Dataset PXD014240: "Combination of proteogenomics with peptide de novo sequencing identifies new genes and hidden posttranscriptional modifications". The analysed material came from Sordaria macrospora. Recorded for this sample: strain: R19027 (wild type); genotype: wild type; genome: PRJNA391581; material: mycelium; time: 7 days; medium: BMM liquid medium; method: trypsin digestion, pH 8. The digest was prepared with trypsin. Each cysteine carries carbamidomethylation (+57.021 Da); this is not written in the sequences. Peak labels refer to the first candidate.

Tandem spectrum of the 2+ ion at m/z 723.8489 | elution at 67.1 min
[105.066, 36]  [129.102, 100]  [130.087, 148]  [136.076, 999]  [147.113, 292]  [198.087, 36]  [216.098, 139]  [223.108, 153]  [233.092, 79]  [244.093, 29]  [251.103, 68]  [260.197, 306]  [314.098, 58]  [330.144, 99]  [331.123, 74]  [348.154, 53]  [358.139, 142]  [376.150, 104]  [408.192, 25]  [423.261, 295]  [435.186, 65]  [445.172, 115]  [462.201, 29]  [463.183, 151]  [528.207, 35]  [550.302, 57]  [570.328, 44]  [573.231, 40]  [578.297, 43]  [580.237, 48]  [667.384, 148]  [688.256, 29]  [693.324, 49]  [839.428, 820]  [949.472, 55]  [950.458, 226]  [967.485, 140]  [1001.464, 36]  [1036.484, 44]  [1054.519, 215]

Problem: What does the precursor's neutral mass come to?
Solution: First m/z − 1.00728, then × 2: 1445.683 Da.

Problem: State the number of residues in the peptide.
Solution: 12 residues in total.

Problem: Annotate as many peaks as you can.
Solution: {"imm Y": 136.076, "y7": 839.428, "y2": 260.197, "y3": 423.261, "y1": 147.113, "y8-NH3": 950.458, "y9": 1054.519, "YS-CO internal": 223.108, "b4-NH3": 463.183, "y5": 667.384, "y1-NH3": 130.087, "y8": 967.485, "SQ internal": 216.098, "b3-NH3": 376.150, "y1-H2O": 129.102, "YS-H2O internal": 233.092, "SQD internal": 331.123, "YS internal": 251.103, "y8-H2O": 949.472, "y4": 570.328, "SQ-H2O internal": 198.087, "b4-H2O": 462.201, "QD internal": 244.093, "PFY internal": 408.192}

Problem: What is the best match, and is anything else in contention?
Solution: QTYSQDGPFYLK
Chance of being right: 99%
Runners-up: none close

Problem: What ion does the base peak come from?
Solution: m/z 136.076 is assigned as imm Y, that is, the immonium ion of tyrosine.